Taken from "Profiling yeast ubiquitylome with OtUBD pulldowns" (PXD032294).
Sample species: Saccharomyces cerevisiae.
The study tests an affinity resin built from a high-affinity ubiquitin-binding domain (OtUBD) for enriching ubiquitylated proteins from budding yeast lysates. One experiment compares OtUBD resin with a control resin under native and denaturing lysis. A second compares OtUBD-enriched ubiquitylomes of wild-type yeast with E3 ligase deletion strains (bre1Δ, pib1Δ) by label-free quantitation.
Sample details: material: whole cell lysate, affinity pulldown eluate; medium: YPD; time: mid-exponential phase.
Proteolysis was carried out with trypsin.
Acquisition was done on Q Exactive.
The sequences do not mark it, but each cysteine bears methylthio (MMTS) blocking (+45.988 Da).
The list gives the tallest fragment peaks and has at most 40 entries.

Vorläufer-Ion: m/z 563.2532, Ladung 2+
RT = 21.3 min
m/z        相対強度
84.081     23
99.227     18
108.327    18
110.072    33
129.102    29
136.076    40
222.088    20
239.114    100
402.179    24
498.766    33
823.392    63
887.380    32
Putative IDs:
  THYM(ox)SGGTQK: 60%
Observed mass: 1124.492 Da
Fragment matches: 84.081 imm. K-NH3, 110.072 imm. H, 129.102 y1-H2O+, 136.076 imm. Y, 239.114 b2+, 402.179 b3+, 823.392 y8-CH4SO+, 887.380 y8+